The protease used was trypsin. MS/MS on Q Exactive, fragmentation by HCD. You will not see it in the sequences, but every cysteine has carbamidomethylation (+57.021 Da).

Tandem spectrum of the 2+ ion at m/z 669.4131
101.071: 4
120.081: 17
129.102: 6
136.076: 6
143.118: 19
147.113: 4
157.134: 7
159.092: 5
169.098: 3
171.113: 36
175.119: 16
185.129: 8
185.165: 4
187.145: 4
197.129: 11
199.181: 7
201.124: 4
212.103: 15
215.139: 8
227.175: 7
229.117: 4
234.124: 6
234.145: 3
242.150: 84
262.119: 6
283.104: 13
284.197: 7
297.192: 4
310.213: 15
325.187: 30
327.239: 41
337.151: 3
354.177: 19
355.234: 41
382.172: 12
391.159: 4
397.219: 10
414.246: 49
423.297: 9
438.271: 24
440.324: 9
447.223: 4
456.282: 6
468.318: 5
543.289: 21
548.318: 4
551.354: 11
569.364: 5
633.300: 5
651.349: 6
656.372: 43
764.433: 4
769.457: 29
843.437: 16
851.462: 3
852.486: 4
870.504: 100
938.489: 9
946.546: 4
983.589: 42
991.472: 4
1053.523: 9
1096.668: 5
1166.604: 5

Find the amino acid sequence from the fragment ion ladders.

The precursor, m/z 669.4131 with charge state 2+, has neutral mass 1336.812 Da.

y ions in order from the C-terminus, measured from water plus a proton (19.018):
y1 175.119: +156.101 = R
y 414.246: +239.127 = unidentified residues
y 543.289: +129.043 = E
y 656.372: +113.083 = L/I
y 769.457: +113.085 = L/I
y 870.504: +101.047 = T
y 983.589: +113.085 = L/I
y 1096.668: +113.079 = L/I
Step from the last y ion to MH+: 241.15 = a gap that may be L/I + Q (this step gives no order)

The b-ion series, read from the N-terminus, with a start of 1.007 (one proton):
b2 171.113: +170.106 = a gap that may be A + V, or G + L/I (this step gives no order)
b3 242.150: +71.037 = A
b4 355.234: +113.084 = L/I
b5 468.318: +113.084 = L/I
b6 569.364: +101.046 = T

What the steps support is <170.106>ALLTLLE<239.127>R; they leave the rest open. Any L could be I.

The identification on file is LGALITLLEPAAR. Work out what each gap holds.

The gap of 170.106 is LG, calculated 170.106.
The gap of 239.127 is PAA, calculated 239.127.
The peptide's calculated mass is 1336.808 Da.

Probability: 99%
Matched peaks: 143.118 is a2, 157.134 is int. AL-CO, 169.098 is int. PA, 171.113 is b2, 175.119 is y1, 185.129 is int. AL, 187.145 is int. IT-CO, 197.129 is int. IT-H2O, 199.181 is int. LI-CO, 215.139 is int. IT, 227.175 is int. LI, 242.150 is b3, 327.239 is a4, 355.234 is b4, 397.219 is y4-NH3, 414.246 is y4, 440.324 is a5, 468.318 is b5, 543.289 is y5, 551.354 is b6-H2O, 569.364 is b6, 656.372 is y6, 769.457 is y7, 852.486 is y8-H2O, 870.504 is y8, 983.589 is y9, 1096.668 is y10